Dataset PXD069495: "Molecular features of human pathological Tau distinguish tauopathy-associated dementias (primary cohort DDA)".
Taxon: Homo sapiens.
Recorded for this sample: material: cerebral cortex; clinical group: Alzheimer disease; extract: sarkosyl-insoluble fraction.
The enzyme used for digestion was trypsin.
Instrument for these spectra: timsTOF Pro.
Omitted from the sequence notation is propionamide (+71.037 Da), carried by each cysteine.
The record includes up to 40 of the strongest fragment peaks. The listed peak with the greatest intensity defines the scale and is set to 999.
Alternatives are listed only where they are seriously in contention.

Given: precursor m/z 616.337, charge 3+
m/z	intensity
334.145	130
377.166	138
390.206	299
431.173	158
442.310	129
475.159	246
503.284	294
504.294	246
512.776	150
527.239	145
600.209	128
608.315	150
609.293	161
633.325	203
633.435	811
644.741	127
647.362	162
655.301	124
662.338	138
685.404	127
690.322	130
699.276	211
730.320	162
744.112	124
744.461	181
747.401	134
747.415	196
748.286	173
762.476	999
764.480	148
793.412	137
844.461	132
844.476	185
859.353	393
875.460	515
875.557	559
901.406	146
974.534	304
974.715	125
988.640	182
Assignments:
633.435,y5
762.476,y6
875.557,y7
988.640,y8
730.320,b7
859.353,b8
744.461,y6-H2O
844.461,y14-NH3^2
600.209,b6-NH3
475.159,internal-DCGQ
503.284,internal-ILEF
Proposed sequence: AADCGQLEILEFLLLK
Certainty: fairly high, 90%
Modifications: only the fixed ones | Theoretical neutral mass: 1845.9910 Da | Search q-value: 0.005 | Source protein: Myotrophin (MTPN, P58546) | Taxon: Homo sapiens | Precursor neutral mass: 1845.989 Da